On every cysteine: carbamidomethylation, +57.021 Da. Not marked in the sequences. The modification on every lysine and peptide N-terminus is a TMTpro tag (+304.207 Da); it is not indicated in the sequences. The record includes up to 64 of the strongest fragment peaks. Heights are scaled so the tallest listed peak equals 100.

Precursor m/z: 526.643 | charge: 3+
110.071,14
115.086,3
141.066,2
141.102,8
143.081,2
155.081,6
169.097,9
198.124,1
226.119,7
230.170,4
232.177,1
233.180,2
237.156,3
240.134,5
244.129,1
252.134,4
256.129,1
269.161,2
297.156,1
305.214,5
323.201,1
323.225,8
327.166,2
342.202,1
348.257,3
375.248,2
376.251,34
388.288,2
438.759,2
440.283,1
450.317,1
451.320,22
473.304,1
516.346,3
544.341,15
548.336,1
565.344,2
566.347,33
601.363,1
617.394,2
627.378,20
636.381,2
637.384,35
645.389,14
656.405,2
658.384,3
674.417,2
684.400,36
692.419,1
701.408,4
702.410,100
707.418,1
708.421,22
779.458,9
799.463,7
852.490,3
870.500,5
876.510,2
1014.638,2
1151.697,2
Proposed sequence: APATGPAAADK 99%
Mods: only the fixed ones; Explained intensity: 85%; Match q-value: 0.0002; Source protein: Potassium/sodium hyperpolarization-activated cyclic nucleotide-gated channel 1 (Hcn1, Q9JKB0); Position in protein: 25-35; Organism: Rattus norvegicus; Precursor neutral mass: 1576.907 Da
Marked peaks:
- b5, 702.410
- b5-H2O, 684.400
- y3, 637.384
- b1, 376.251
- y2, 566.347
- y4, 708.421
- y1, 451.320
- b4-H2O, 627.378
- b3, 544.341
- b4, 645.389
- y5, 779.458
- int(PA), 169.097
- int(PA-CO), 141.102
- b6, 799.463
- int(GPA), 226.119
- int(GP), 155.081
- intact tag, 305.214
- b7, 870.500
- int(PAA), 240.134
- a3, 516.346
- a1, 348.257
- int(AA-CO), 115.086
- b7-H2O, 852.490
- int(AA), 143.081
- int(PATG), 327.166
- y6^2+, 438.759
- y6, 876.510
- a5, 674.417
- a4, 617.394
- int(TGP), 256.129
- int(GPAA), 297.156
- b2, 473.304
- y2-H2O, 548.336

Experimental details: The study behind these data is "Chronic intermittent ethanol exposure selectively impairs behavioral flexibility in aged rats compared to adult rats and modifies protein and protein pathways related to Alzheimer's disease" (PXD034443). Origin (species): Rattus norvegicus. Sample conditions: material: hippocampus; time: aged (70 weeks old at start); tmt mix: ethanol gavage and water gavage rats; fraction: 1. enzyme=trypsin. Analysis was carried out on Q Exactive HF.